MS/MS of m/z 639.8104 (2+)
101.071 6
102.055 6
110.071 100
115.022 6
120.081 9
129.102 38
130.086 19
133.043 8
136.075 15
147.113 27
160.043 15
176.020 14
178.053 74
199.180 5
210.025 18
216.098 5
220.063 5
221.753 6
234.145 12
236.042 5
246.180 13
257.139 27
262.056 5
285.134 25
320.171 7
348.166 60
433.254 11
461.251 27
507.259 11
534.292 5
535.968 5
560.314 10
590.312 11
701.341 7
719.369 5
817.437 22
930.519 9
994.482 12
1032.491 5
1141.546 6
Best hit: HFDSVSVC(cam)LSK
Confidence in the match: almost certain, 99%
Formula: C55H87N15O18S | Bonds covered: 5 of 10 | Measured neutral mass: 1277.606 Da | Order not fixed by the main ion series: D3-V7, C8-L9
What each peak is: [(147.113, "y1"), (234.145, "y2"), (507.259, "y4"), (994.482, "y9"), (1141.546, "y10"), (285.134, "b2"), (129.102, "y1-H2O"), (130.086, "y1-NH3"), (257.139, "a2"), (110.071, "imm(H)"), (120.081, "imm(F)"), (133.043, "imm(C(cam))")]

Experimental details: Digestion was done with trypsin. What were the spectra measured on? Orbitrap Fusion. Charge deconvolution was applied to those fragments whose charge was readable.